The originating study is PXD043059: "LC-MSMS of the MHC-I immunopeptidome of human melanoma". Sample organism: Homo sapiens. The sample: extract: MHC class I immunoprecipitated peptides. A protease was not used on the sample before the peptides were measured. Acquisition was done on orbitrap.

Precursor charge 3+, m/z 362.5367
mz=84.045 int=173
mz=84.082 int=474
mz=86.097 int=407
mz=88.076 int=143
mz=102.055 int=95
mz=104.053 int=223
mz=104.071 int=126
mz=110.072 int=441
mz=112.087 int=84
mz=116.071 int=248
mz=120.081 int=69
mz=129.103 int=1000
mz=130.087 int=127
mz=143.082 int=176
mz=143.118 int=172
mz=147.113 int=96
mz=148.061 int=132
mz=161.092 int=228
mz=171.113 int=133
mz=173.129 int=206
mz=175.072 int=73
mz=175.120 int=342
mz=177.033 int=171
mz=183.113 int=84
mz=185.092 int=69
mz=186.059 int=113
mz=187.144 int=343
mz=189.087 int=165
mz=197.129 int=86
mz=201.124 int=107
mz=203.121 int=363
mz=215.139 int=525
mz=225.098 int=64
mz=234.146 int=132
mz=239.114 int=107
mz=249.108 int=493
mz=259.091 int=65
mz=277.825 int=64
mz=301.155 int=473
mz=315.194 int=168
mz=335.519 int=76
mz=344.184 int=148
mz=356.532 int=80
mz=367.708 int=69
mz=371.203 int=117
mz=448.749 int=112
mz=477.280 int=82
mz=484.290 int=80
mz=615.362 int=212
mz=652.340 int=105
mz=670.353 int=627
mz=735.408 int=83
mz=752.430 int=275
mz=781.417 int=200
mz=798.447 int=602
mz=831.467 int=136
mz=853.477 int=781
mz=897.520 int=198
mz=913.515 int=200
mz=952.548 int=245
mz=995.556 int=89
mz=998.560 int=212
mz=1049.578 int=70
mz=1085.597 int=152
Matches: {"STVKGELHSK": "confident, 99%"}
Modified residues: none
Molecular formula: C46H80N14O16
Theoretical neutral mass: 1084.5877 Da
Precursor error: +0.5 ppm
Explained intensity: 42%
Bond coverage: 8 of 9
Species: Homo sapiens
Labelled peaks: immonium E-H2O 84.045, immonium K-NH3 84.082, immonium L/I 86.097, immonium E 102.055, immonium H 110.072, y1-H2O 129.103, y1-NH3 130.087, y1 147.113, a2 161.092, b2 189.087, y2 234.146, precursor-H2O+++ 356.532, y3 371.203, y4 484.290, y6-H2O 652.340, y6 670.353, y7-NH3 781.417, y7 798.447, y8 897.520, y9 998.560, precursor 1085.597